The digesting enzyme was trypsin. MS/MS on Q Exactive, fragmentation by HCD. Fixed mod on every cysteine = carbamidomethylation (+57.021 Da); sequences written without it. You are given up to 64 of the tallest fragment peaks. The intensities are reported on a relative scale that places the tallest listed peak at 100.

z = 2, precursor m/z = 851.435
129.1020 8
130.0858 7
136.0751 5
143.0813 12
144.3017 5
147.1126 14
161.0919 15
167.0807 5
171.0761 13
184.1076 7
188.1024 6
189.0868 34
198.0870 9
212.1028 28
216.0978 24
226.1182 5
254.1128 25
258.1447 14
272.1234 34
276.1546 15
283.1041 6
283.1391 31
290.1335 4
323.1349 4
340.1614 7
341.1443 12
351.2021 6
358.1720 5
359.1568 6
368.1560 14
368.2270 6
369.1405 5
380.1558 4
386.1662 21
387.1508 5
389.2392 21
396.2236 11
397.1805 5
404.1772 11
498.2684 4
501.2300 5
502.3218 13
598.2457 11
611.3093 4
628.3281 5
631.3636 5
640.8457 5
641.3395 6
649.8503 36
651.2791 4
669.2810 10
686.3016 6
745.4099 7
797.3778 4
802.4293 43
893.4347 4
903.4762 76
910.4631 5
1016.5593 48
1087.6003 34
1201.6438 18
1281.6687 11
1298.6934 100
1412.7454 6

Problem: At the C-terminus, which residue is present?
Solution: The residue is lysine (K).

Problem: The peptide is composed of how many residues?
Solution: It contains 16 residues.

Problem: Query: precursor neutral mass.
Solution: Computed: 1700.855 Da. Method: (m/z − 1.00728) × 2.

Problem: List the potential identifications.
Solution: STTNPNALTGNELLEK
Posterior probability: 0.99

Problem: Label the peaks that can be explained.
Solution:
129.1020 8 y(1)-H2O
130.0858 7 y(1)-NH3
136.0751 5 ?
143.0813 12 ?
144.3017 5 ?
147.1126 14 y(1)
161.0919 15 a(2)
167.0807 5 ?
171.0761 13 b(2)-H2O
184.1076 7 int. NP-CO
188.1024 6 int. TN-CO
189.0868 34 b(2)
198.0870 9 int. TN-H2O
212.1028 28 int. NP
216.0978 24 int. TN
226.1182 5 ?
254.1128 25 ?
258.1447 14 y(2)-H2O
272.1234 34 b(3)-H2O
276.1546 15 y(2)
283.1041 6 ?
283.1391 31 int. PNA
290.1335 4 b(3)
323.1349 4 ?
340.1614 7 ?
341.1443 12 ?
351.2021 6 ?
358.1720 5 ?
359.1568 6 ?
368.1560 14 ?
368.2270 6 ?
369.1405 5 ?
380.1558 4 ?
386.1662 21 b(4)-H2O
387.1508 5 b(4)-NH3
389.2392 21 y(3)
396.2236 11 int. PNAL
397.1805 5 int. NPNA
404.1772 11 b(4)
498.2684 4 ?
501.2300 5 b(5)
502.3218 13 y(4)
598.2457 11 b(6)-NH3
611.3093 4 ?
628.3281 5 ?
631.3636 5 y(5)
640.8457 5 y(12)-H2O++
641.3395 6 y(12)-NH3++
649.8503 36 y(12)++
651.2791 4 ?
669.2810 10 b(7)-NH3
686.3016 6 ?
745.4099 7 y(6)
797.3778 4 ?
802.4293 43 y(7)
893.4347 4 ?
903.4762 76 y(8)
910.4631 5 ?
1016.5593 48 y(9)
1087.6003 34 y(10)
1201.6438 18 y(11)
1281.6687 11 y(12)-NH3
1298.6934 100 y(12)
1412.7454 6 y(13)